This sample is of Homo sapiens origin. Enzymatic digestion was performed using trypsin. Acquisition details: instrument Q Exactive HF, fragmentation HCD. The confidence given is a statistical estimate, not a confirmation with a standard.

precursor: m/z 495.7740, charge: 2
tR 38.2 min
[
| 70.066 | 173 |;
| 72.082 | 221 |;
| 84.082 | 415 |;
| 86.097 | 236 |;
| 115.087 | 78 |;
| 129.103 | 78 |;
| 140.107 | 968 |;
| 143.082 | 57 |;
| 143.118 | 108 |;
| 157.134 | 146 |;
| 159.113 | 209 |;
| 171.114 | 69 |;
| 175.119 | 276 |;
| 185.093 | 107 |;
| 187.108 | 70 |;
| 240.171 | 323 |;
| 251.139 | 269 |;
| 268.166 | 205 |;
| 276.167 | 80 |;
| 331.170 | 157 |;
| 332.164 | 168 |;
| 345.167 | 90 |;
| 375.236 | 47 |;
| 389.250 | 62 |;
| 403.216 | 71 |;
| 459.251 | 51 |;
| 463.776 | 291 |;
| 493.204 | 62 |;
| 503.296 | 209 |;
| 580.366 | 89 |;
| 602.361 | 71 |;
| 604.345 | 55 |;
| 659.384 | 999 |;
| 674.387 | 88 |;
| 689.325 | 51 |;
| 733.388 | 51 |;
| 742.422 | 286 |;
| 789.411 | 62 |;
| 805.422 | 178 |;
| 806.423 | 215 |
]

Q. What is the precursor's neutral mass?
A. It comes to 989.533 Da, via (m/z − 1.00728) × 2.

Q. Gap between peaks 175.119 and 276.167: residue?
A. Delta = 101.048; match: threonine (T) (residue mass 101.048).

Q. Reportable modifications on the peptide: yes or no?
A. Affirmative: acetylation on the N-terminus and oxidation on M1.

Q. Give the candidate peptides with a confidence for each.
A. {"(+42.01)-M(+15.99)AKVNITR": "99%"}

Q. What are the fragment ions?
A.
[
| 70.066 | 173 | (unassigned);
| 72.082 | 221 | (V immonium);
| 84.082 | 415 | (K-17 immonium);
| 86.097 | 236 | (L/I immonium);
| 115.087 | 78 | (unassigned);
| 129.103 | 78 | (unassigned);
| 140.107 | 968 | (unassigned);
| 143.082 | 57 | (unassigned);
| 143.118 | 108 | (unassigned);
| 157.134 | 146 | (unassigned);
| 159.113 | 209 | (unassigned);
| 171.114 | 69 | (unassigned);
| 175.119 | 276 | (y1);
| 185.093 | 107 | (unassigned);
| 187.108 | 70 | (unassigned);
| 240.171 | 323 | (unassigned);
| 251.139 | 269 | (unassigned);
| 268.166 | 205 | (unassigned);
| 276.167 | 80 | (y2);
| 331.170 | 157 | (unassigned);
| 332.164 | 168 | (unassigned);
| 345.167 | 90 | (unassigned);
| 375.236 | 47 | (unassigned);
| 389.250 | 62 | (y3);
| 403.216 | 71 | (unassigned);
| 459.251 | 51 | (unassigned);
| 463.776 | 291 | (prec-64(2+));
| 493.204 | 62 | (unassigned);
| 503.296 | 209 | (y4);
| 580.366 | 89 | (unassigned);
| 602.361 | 71 | (y5);
| 604.345 | 55 | (unassigned);
| 659.384 | 999 | (unassigned);
| 674.387 | 88 | (unassigned);
| 689.325 | 51 | (unassigned);
| 733.388 | 51 | (unassigned);
| 742.422 | 286 | (unassigned);
| 789.411 | 62 | (unassigned);
| 805.422 | 178 | (unassigned);
| 806.423 | 215 | (unassigned)
]

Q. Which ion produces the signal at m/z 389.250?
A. m/z: 389.250 | Ion: y3 | Description: the last 3 residues (ITR), charge 1+